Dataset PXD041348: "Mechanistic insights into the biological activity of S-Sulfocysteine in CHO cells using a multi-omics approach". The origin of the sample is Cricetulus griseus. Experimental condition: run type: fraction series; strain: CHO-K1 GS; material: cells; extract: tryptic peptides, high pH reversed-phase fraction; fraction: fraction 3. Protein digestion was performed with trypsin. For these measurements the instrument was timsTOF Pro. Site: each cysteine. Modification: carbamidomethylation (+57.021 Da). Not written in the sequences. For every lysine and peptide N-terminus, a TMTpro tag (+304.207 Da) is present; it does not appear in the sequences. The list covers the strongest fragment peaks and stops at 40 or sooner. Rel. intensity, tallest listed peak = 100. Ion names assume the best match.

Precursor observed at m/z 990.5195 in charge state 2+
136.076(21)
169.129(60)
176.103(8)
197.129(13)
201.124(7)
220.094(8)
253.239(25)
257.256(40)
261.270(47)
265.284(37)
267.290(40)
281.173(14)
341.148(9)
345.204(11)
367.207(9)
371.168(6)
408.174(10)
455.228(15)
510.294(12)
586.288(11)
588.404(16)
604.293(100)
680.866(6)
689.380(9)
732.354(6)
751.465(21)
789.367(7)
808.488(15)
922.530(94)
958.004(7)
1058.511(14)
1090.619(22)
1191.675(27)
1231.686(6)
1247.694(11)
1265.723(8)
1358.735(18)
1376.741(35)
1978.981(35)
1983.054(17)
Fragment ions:
  136.076 immonium Y
  197.129 int(PV)
  201.124 int(VT)
  220.094 y2
  408.174 y4
  455.228 int(PATGQ)
  586.288 y6-H2O
  588.404 b3
  604.293 y6
  732.354 y7
  751.465 b4
  789.367 y8
  808.488 b5
  922.530 b6
  1058.511 y11
  1090.619 b8
  1191.675 b9
  1358.735 b11-H2O
  1376.741 b11
Proposed peptide: LAVYGNPATGQPVTSSN
Reliability: 0.99
Mods: only the fixed ones
Elemental formula: C80[13C]7H139N21[15N]2O29
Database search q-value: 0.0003
Measured neutral mass: 1979.024 Da
Order not shown by the fragments: L1-V3, P7-A8, P12-V13, T14-S15, S16-N17